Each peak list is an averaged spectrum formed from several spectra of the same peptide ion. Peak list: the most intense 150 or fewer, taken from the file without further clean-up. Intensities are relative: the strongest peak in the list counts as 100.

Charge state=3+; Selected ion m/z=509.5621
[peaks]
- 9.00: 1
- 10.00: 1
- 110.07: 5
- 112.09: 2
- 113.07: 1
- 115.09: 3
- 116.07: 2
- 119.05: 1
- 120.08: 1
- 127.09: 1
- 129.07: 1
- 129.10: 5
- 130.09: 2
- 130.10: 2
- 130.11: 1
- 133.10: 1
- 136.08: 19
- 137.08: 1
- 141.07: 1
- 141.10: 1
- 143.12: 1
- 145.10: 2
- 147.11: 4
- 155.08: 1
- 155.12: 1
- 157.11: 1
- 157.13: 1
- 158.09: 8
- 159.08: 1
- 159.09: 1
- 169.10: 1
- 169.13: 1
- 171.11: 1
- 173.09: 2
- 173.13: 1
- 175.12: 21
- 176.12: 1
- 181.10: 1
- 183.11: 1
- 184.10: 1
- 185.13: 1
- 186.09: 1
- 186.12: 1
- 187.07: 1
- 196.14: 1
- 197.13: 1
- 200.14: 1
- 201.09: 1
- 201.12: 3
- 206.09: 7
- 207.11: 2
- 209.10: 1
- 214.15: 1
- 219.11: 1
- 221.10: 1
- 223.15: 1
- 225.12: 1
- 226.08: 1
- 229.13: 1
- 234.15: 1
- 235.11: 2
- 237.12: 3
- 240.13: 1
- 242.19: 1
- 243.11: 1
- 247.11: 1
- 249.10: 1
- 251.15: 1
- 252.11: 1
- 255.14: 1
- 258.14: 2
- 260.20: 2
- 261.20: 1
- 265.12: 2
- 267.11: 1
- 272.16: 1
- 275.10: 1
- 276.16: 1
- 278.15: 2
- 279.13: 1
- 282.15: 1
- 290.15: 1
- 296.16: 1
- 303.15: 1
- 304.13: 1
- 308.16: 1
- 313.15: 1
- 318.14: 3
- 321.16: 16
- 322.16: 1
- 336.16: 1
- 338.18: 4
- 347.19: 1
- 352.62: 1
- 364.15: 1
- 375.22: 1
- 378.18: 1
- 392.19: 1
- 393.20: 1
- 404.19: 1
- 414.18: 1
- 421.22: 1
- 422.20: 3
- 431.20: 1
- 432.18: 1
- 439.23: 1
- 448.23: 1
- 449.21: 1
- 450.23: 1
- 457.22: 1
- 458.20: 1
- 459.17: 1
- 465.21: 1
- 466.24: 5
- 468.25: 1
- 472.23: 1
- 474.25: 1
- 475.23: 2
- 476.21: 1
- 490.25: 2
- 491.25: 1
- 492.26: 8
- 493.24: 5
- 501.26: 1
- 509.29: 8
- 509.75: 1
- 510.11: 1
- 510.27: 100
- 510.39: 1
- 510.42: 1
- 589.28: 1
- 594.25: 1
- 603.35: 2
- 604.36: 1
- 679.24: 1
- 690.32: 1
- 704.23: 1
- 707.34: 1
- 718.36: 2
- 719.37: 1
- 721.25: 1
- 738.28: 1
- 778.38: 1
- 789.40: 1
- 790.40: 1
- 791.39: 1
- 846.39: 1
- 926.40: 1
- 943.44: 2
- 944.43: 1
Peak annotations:
m/z 147.11: y(1)
m/z 260.20: y(2)
m/z 375.22: y(3)
m/z 490.25: y(4)
m/z 718.36: y(6)
m/z 789.40: y(7)
m/z 186.09: b(2)
m/z 738.28: b(7)
m/z 129.10: y(1)-H2O
m/z 130.09: y(1)-NH3
m/z 242.19: y(2)-H2O
m/z 943.44: y(9)-H2O
m/z 944.43: y(9)-NH3
m/z 721.25: b(7)-NH3
m/z 158.09: a(2)
m/z 110.07: imm. H
m/z 130.11: y(1)-H2O isotope
m/z 159.09: a(2) isotope
m/z 261.20: y(2) isotope
m/z 491.25: y(4) isotope
m/z 719.37: y(6) isotope
Candidates, best first:
1. NAEHNDGADIDDLK [90%]
Modified residues: none
Molecular formula: C61H95N19O27
Monoisotopic mass: 1525.6645 Da
Matched intensity: 11%
Bond coverage: 7 of 13
From protein: Large ribosomal subunit protein uL22 (rplV, P61175)
Protein positions: 57-70
Stretches of unproven order: N1-A2, E3-G7, D9-I10

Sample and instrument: Sampled organism(s): Escherichia coli. The experiment used HCD for fragmentation.